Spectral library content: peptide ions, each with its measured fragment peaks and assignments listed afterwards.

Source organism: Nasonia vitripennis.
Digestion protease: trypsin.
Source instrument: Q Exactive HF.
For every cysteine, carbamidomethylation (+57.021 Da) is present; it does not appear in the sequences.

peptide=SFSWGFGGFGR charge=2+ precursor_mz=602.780
84.045 7
84.081 12
86.097 64
87.055 4
101.071 8
102.055 6
110.071 10
120.081 55 = imm. F
129.102 22
130.065 10
130.086 4
132.081 5
136.075 46
143.117 5
147.112 9
159.091 42 = imm. W
162.091 4
175.119 16 = y1
187.088 6
187.144 48
193.097 5
197.128 4
199.180 4
200.103 6
201.123 7
207.112 100 = a2
215.138 12
221.091 7
228.114 5
229.117 6
232.139 5 = y2
235.107 39 = b2
246.123 20 = SW-CO internal
260.198 4
274.118 19 = SW internal
283.143 11
288.203 6
299.138 12
304.129 8 = b3-H2O
322.139 13 = b3
331.137 4 = SWG internal
334.178 4
342.203 4
343.206 5
433.700 7 = y8-NH3(2+)
436.230 7 = y4
493.251 35 = y5
547.233 4 = b5-H2O
571.334 5
572.338 6
630.394 4
640.319 23 = y6
697.340 100 = y7
702.431 5
800.501 8
815.515 5
824.410 5
871.534 6
878.470 15
883.417 29 = y8
895.447 11
916.553 8
970.451 50 = y9
1003.560 10
Certainty: 0.99

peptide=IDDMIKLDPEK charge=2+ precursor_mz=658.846
101.071 10
110.071 38
120.081 100
129.102 85 = y1-H2O
130.086 20 = y1-NH3
136.076 20
143.118 7
147.076 7
147.112 37 = y1
157.133 23
159.077 8
159.113 13
175.119 19
183.112 9
185.091 7
185.128 12
185.165 10
186.123 8
191.118 42
200.139 18
201.123 12 = a2
218.150 12
219.112 23
223.155 15
226.119 7
227.102 11
228.134 11
229.117 12 = b2
244.092 16
251.150 20
299.172 7
315.165 7
329.181 7
344.144 21 = b3
373.207 56 = y3
391.160 9
404.213 8
459.256 17
475.185 11 = b4
532.310 8
601.329 10 = y5
602.301 7 = y10(2+)
636.781 19
648.874 11
702.415 18
716.365 10 = b6
729.420 14 = y6
737.313 9
742.424 10
743.405 13
792.936 9
804.431 9
855.511 8
878.963 22
896.405 10
914.477 13
917.515 9
939.431 9
944.470 21 = b8
1029.548 12
1064.600 10
1087.622 7
1088.590 8
1203.605 7 = y10
Certainty: 0.90

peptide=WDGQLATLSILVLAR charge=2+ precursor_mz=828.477
120.081 31
129.102 28
130.065 18
130.086 6
136.076 27
147.113 14
155.081 9
159.091 41 = imm. W
170.060 9
173.128 24 = LS-CO internal
175.119 22 = y1
183.149 6
185.164 9 = LV-CO internal
186.087 14 = GQ internal
197.128 6
201.123 18 = LS internal
211.144 6
212.103 7
213.160 5 = LV internal
214.156 6 = QL-CO internal
216.098 7
226.155 7
227.175 6 = IL internal
229.116 8
240.134 6
242.150 9 = QL internal
244.166 29
246.154 8 = y2
258.145 6
268.166 8
285.086 15
299.171 8 = GQL internal
301.113 15 = DGQ internal
302.114 23 = b2
313.187 5 = QLA internal
316.152 12
359.134 14 = b3
359.239 14 = y3
376.158 12
414.196 10 = DGQL internal
458.308 12 = y4
470.165 21 = b4-NH3
485.238 6
487.191 14 = b4
555.246 8
571.392 15 = y5
583.256 7 = b5-NH3
600.274 8 = b5
684.481 12 = y6
771.510 46 = y7
811.459 6
812.450 6
820.485 9
820.977 17
884.592 36 = y8
985.641 75 = y9
987.665 9
1038.666 5 = y10-H2O
1056.679 100 = y10
1086.591 6
1169.763 53 = y11
1354.844 15 = y13
1469.883 10 = y14
1470.896 10 = y14 isotope
Certainty: 0.99